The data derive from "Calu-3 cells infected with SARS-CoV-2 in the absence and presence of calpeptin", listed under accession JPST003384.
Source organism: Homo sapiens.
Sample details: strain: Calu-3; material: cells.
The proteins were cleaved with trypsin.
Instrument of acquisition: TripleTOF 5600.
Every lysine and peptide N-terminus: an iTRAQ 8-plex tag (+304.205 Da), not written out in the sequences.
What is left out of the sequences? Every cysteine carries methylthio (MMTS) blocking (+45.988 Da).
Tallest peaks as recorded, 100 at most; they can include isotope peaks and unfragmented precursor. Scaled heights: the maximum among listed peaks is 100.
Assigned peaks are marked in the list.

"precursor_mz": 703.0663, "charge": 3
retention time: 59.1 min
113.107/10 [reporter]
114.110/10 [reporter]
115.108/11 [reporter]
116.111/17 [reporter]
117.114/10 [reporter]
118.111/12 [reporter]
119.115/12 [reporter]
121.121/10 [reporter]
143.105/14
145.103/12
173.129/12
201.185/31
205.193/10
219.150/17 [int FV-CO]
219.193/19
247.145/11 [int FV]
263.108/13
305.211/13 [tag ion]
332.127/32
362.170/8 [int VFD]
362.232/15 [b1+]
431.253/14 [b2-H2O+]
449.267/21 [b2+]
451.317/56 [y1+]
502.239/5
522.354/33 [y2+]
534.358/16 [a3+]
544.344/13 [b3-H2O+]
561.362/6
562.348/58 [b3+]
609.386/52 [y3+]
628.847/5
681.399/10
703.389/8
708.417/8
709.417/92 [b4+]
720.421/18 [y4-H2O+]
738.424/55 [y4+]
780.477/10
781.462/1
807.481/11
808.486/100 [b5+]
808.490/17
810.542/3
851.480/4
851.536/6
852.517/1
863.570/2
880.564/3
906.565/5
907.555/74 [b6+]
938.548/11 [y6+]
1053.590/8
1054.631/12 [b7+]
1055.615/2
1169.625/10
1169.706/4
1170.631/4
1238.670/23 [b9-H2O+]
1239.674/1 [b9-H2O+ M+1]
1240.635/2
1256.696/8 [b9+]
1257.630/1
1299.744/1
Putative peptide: GSIFVVFDSIESAK
Posterior probability: 0.99
Mods: only the fixed ones
Chemical formula: C83[13C]14H155N21[15N]2O28
Mass error: -2.4 ppm
Explained intensity: 74%
Bond coverage: 13 of 13
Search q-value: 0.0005
Species: Homo sapiens
Neutral mass: 2106.177 Da
Residues whose order the peaks leave open: none